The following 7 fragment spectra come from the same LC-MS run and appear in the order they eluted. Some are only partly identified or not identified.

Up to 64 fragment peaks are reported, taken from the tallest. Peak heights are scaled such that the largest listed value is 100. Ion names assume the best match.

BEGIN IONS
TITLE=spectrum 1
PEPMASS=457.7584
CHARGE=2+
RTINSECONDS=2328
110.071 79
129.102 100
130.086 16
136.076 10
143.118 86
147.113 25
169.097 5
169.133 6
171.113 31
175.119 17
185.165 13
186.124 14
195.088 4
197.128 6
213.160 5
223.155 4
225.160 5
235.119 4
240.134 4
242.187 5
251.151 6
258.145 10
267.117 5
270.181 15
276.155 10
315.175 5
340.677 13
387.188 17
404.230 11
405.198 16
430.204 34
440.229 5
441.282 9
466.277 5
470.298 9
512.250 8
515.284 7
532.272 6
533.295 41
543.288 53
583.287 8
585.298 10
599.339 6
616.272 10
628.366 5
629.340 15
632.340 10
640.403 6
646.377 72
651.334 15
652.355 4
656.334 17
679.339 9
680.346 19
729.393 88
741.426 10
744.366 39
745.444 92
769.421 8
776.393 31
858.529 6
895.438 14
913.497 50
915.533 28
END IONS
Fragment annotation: none made
Possible peptides: not identified

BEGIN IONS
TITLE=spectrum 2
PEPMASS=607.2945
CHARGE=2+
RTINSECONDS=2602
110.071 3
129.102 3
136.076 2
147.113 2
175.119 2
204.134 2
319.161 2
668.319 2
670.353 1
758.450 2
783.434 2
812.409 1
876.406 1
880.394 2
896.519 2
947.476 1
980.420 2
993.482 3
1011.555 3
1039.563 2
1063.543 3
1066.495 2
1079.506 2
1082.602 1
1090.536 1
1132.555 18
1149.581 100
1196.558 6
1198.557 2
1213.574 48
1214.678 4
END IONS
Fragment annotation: Imm-Y = 136.08, y1 = 175.12, y5 = 668.32, b7-CH4SO = 812.41, b7 = 876.41, y7-CH4SO = 880.39, y8-CH4SO = 993.48, p = 1213.57
Possible peptides: {"RLM[Oxidation]EIGC[Carbamidomethyl]YR": 0.90}
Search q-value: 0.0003

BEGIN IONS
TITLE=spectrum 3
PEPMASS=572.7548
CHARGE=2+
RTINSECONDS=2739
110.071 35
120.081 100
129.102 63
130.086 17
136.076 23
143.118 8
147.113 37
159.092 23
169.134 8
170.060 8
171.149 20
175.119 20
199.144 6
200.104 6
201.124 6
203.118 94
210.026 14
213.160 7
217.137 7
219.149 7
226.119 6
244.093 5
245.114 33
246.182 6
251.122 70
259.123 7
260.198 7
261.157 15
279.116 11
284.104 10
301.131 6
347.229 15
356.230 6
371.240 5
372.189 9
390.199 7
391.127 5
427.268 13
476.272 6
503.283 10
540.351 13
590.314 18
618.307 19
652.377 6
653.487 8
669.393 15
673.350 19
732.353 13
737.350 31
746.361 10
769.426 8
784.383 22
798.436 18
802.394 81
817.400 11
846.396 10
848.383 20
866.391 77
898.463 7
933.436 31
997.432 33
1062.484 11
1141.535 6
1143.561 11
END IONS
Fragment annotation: Imm-F = 120.08, y1-H2O = 129.10, y1-NH3 = 130.09, y1 = 147.11, a2 = 251.12, y2 = 260.20, b2 = 279.12, y3 = 347.23, internal EM[Oxidation]N = 391.13, y4 = 476.27, y5 = 590.31, y6-CH4SO = 673.35, y6 = 737.35, y7-CH4SO = 802.39, y7-H2O = 848.38, y7 = 866.39, y8-CH4SO = 933.44, y8 = 997.43
Possible peptides: {"FMEM[Oxidation]NESLK": 0.99}
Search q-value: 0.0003

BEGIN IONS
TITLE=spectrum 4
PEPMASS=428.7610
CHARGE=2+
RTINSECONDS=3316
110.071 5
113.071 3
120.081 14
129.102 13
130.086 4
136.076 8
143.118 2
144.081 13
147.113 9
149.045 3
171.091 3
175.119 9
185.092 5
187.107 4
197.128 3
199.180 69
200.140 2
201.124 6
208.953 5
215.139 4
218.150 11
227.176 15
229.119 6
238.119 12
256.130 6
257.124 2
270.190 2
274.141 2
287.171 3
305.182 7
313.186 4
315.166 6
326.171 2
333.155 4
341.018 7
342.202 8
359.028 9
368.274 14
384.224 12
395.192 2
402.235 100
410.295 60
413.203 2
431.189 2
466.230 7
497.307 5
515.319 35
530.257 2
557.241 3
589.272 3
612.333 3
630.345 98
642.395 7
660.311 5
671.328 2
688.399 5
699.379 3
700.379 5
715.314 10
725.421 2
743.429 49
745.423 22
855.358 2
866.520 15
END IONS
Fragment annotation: y1-H2O = 129.10, y1-NH3 = 130.09, y1 = 147.11, internal PS = 185.09, a2 = 199.18, y2-H2O = 200.14, y2-NH3 = 201.12, y2 = 218.15, b2 = 227.18, internal LD = 229.12, internal PSA-H2O = 238.12, internal PSA = 256.13, y3-H2O = 287.17, y3 = 305.18, internal DLP = 326.17, b3 = 342.20, y4-H2O = 384.22, y4 = 402.24, internal DLPS = 413.20, y5-H2O = 497.31, y5 = 515.32, y6-H2O = 612.33, y6 = 630.35, y7-H2O = 725.42, y7 = 743.43
Possible peptides: {"LLDLPSAK": 0.99}
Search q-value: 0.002

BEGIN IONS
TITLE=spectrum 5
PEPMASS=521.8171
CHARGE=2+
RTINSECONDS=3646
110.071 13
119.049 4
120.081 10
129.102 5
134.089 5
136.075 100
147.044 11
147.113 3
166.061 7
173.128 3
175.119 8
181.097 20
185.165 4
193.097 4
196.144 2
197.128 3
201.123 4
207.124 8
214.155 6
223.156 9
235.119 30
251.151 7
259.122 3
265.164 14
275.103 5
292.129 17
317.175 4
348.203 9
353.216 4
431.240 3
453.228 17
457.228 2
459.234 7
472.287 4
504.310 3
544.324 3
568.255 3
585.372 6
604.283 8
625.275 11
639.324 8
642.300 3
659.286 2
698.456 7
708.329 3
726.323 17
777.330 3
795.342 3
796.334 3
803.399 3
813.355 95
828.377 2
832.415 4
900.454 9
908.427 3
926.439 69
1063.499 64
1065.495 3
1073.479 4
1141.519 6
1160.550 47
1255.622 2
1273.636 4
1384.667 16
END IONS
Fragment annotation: y1 = 175.12, y4 = 472.29, y5 = 585.37, y6 = 698.46
Possible peptides: {"GTSVLISLPR": 0.50}
Likely interfering peptide: YQIPHISTGDMFR, charge 3, m/z 522.26; its peaks: b2 = 292.13, y3 = 453.23, y4 = 568.26, y5 = 625.28, b5 = 639.32, y6 = 726.32, y7 = 813.36, y8 = 926.44, y9 = 1063.50, y10 = 1160.55, y11 = 1273.64

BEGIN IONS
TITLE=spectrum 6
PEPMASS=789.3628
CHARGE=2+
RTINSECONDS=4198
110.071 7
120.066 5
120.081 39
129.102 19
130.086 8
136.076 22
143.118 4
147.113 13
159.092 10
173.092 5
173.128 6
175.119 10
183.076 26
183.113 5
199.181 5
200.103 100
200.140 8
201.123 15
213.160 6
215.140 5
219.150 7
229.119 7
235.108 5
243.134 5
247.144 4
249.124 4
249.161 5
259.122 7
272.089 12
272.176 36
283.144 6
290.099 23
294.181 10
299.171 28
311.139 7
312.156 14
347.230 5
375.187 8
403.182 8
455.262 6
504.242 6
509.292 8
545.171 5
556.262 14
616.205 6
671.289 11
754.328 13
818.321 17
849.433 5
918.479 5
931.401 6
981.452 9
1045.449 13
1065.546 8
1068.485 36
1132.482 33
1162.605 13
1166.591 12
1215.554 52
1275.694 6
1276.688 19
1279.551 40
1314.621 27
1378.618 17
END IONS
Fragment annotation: Imm-F = 120.08, y1-H2O = 129.10, y1-NH3 = 130.09, y1 = 147.11, b2-NH3 = 183.08, b2 = 200.10, internal VF-CO = 219.15, internal FS = 235.11, internal VF = 247.14, y2 = 294.18, b3 = 299.17, y4 = 556.26, y5 = 671.29, y6-CH4SO = 754.33, y6 = 818.32, y7 = 931.40, y8-CH4SO = 981.45, y8 = 1045.45, y9-CH4SO = 1068.49, y9 = 1132.48, y10-CH4SO = 1215.55, y10 = 1279.55, y11-CH4SO = 1314.62, y11 = 1378.62
Possible peptides: {"AQVFSNIM[Oxidation]DMMFK": 0.99}
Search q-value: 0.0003

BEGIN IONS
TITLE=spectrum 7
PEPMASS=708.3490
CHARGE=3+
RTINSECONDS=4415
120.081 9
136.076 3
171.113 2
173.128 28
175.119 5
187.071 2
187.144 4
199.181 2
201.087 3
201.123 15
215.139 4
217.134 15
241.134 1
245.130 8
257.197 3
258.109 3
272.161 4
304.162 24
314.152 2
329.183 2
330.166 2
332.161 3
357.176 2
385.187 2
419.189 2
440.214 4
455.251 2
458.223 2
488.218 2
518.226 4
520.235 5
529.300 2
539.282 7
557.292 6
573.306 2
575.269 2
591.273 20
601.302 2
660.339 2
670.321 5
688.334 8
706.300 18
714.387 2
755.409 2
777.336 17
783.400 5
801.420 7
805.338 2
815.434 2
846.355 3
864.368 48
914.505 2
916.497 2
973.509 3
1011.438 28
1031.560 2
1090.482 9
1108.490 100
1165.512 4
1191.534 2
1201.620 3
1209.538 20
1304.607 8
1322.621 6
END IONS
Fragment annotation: Imm-F = 120.08, a2 = 173.13, y1 = 175.12, internal EG = 187.07, internal LT-CO = 187.14, internal AE = 201.09, b2 = 201.12, internal LT = 215.14, internal ML = 245.13, internal AEG = 258.11, b3 = 272.16, y2 = 304.16, internal PFS-H2O = 314.15, internal PFS = 332.16, internal AEGV = 357.18, y3 = 419.19, b5-H2O = 440.21, b5 = 458.22, internal PFSAD = 518.23, y4 = 520.24, a6 = 529.30, b6-H2O = 539.28, b6 = 557.29, y5 = 591.27, a7 = 660.34, b7-H2O = 670.32, b7 = 688.33, y6 = 706.30, y7 = 777.34, b8-H2O = 783.40, b8 = 801.42, y8-H2O = 846.36, y8 = 864.37, b9 = 914.51, y9 = 1011.44, y10-H2O = 1090.48, y10 = 1108.49, y11-H2O = 1191.53, y11 = 1209.54, y12-H2O = 1304.61, y12 = 1322.62
Possible peptides: {"SLAEGVMLLTPFSADATDER": 0.99}
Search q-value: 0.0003

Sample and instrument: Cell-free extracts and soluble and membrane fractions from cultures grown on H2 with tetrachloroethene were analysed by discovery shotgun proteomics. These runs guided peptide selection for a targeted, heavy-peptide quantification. Digestion was done with trypsin. MS/MS acquired on Orbitrap Exploris 480.